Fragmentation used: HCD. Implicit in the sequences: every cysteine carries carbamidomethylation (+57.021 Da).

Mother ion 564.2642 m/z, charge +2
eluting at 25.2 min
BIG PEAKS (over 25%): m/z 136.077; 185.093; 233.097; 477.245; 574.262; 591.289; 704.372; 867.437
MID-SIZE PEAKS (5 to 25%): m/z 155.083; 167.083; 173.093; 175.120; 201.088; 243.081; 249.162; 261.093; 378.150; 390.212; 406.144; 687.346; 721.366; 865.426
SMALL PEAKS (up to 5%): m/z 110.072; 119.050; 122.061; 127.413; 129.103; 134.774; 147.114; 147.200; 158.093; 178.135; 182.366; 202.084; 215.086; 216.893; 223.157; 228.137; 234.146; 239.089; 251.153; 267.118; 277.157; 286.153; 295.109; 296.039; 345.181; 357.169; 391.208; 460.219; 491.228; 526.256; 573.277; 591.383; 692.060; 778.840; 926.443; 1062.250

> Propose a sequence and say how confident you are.
#1 EMYINSSQR (firm)

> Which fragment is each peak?
136.08 [imm(Y)] | 158.09 [y1-NH3] | 175.12 [y1] | 202.08 [int(NS)] | 228.14 [int(IN)] | 233.10 [a2] | 243.08 [b2-H2O] | 249.16 [int(YI-CO)] | 261.09 [b2] | 277.16 [int(YI)] | 286.15 [y2-NH3] | 390.21 [y3] | 406.14 [b3-H2O] | 460.22 [y4-NH3] | 477.25 [y4] | 491.23 [y8-NH3++] | 573.28 [y5-H2O] | 574.26 [y5-NH3] | 591.29 [y5] | 687.35 [y6-NH3] | 704.37 [y6] | 867.44 [y7]

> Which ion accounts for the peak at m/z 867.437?
The ion y7 gives the peak at m/z 867.437; it corresponds to the last 7 residues (YINSSQR), charge 1+.

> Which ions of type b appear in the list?
b2.

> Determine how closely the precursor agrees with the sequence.
The error is +5.4 ppm relative to the theoretical m/z of 564.2611.

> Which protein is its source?
A-kinase anchor protein 9 (AKAP9, Q99996), residues 64 to 72.